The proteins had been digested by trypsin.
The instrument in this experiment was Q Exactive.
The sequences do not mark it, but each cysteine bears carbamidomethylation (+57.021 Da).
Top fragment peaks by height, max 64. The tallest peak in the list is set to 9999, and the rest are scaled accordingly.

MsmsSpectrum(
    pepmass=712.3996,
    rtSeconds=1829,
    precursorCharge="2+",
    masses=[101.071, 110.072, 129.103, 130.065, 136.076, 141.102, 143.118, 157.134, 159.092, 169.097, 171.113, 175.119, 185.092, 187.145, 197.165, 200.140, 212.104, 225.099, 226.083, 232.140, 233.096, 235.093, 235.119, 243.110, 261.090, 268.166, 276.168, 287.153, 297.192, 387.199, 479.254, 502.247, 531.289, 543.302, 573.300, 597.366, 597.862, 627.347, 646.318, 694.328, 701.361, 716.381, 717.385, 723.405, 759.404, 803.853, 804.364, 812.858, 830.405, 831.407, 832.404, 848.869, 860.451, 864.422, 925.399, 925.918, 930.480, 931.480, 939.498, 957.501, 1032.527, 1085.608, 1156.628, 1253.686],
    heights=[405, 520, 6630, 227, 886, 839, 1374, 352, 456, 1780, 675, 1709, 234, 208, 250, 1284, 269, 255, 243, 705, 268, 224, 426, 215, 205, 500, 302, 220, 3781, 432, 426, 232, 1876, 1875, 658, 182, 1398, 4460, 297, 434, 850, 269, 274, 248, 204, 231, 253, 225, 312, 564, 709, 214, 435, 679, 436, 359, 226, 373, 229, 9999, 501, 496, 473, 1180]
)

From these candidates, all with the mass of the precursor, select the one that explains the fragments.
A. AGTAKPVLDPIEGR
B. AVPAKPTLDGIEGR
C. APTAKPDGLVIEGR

Answer: B (AVPAKPTLDGIEGR).

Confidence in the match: near certain, 99%
Interpreted peaks: internal PA-CO (141.102), a2 (143.118), internal PA (169.097), b2 (171.113), y1 (175.119), internal AK (200.140), y2 (232.140), b3 (268.166), internal PAK (297.192), y9++ (479.254), y5 (531.289), y10++ (543.302), y12++ (627.347), y6 (646.318), y7 (759.404), y8 (860.451), y9-H2O (939.498), y9 (957.501), y11 (1156.628), y12 (1253.686)